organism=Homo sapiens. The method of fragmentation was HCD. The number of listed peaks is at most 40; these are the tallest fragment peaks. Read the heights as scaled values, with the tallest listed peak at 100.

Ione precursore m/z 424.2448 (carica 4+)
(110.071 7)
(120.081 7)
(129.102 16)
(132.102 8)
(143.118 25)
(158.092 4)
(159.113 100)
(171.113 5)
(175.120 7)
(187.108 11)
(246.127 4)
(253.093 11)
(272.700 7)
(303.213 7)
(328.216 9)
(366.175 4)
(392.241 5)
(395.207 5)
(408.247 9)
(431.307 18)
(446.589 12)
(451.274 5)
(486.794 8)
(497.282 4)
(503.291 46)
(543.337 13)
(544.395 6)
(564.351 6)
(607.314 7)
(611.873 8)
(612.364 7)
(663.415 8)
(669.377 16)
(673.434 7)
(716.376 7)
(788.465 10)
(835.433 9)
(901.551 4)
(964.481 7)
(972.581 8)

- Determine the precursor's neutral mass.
  1692.950 Da; that is (m/z − 1.00728) times 4.

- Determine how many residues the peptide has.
  A total of 15 residues.

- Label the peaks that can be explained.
  - 110.071: imm. H
- 143.118: internal GI-CO
- 158.092: y1-NH3
- 159.113: a2
- 171.113: internal GI
- 175.120: y1
- 187.108: b2
- 253.093: internal DH
- 272.700: y4²⁺
- 303.213: y2
- 328.216: y5-H2O²⁺
- 366.175: internal IDH
- 408.247: y10³⁺
- 431.307: y3
- 446.589: y11³⁺
- 451.274: y7²⁺
- 486.794: y8²⁺
- 503.291: y13³⁺
- 543.337: y9²⁺
- 544.395: y4
- 611.873: y10²⁺
- 669.377: y11²⁺
- 673.434: y5
- 788.465: y6
- 901.551: y7
- 972.581: y8

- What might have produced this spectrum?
  SVGIDHLALDEIKKR
Match confidence: secure
Could also be: n/a

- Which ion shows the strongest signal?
  m/z 159.113 is labelled a2, which refers to the first 2 residues (SV), charge 1+, minus CO.

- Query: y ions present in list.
  y1, y2, y3, y4, y5, y6, y7, y8, y9, y10, y11 and y13.